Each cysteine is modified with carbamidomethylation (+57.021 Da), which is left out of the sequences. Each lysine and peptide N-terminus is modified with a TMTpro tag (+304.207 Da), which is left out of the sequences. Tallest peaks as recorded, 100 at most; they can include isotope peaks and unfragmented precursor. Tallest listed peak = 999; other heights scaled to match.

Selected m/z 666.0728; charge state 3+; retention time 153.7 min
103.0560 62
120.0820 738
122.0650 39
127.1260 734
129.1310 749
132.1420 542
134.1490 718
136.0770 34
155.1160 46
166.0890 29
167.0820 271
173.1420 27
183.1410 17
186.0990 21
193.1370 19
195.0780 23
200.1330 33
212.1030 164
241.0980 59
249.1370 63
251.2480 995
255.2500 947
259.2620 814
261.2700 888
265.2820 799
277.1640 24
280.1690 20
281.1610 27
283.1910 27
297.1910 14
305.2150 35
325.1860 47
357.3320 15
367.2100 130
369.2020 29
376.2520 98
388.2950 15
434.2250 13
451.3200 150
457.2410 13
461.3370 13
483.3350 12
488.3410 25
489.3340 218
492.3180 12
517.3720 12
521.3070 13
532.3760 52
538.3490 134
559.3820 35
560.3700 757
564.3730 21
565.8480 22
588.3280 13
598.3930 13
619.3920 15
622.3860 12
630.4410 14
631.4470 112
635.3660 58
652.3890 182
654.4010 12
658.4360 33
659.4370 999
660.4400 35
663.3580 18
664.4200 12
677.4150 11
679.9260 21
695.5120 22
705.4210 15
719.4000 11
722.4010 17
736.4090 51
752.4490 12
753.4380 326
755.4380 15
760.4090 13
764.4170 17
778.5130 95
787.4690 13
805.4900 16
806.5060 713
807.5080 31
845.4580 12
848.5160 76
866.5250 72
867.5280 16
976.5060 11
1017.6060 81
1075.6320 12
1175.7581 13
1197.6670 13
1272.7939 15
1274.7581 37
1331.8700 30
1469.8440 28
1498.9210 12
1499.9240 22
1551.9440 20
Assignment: ALAVFPNLLTNSK (confidence 99%)
Calculated monoisotopic mass: 1995.2014 Da
Explained intensity: 56%
Bonds covered: 11 of 12
Species: Cricetulus griseus
Precursor neutral mass: 1995.197 Da
Termini: one end was not made by the enzyme
Stretches of unproven order: P6-N7
Explained peaks: [(120.0820, "imm(F)"), (127.1260, "tag reporter"), (129.1310, "tag reporter"), (132.1420, "tag reporter"), (134.1490, "tag reporter"), (212.1030, "internal-PN"), (305.2150, "whole tag"), (325.1860, "internal-PNL"), (376.2520, "b1"), (451.3200, "y1"), (461.3370, "a2"), (489.3340, "b2"), (532.3760, "a3"), (538.3490, "y2"), (560.3700, "b3"), (631.4470, "a4"), (635.3660, "y3-NH3"), (652.3890, "y3"), (659.4370, "b4"), (660.4400, "b4+i"), (736.4090, "y4-NH3"), (753.4380, "y4"), (778.5130, "a5"), (806.5060, "b5"), (807.5080, "b5+i"), (848.5160, "y5-H2O"), (866.5250, "y5"), (867.5280, "y5+i"), (1017.6060, "b7"), (1075.6320, "y7-H2O")]

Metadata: Sample source (organism): Cricetulus griseus. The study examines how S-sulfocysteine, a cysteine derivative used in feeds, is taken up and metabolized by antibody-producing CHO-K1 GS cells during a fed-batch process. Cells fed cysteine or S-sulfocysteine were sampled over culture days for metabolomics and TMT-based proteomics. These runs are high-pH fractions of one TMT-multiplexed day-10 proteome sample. Conditions of this sample: run type: fraction series; strain: CHO-K1 GS; material: cells; extract: tryptic peptides, high pH reversed-phase fraction; fraction: fraction 4. Digestion enzyme: trypsin. The data come from timsTOF Pro.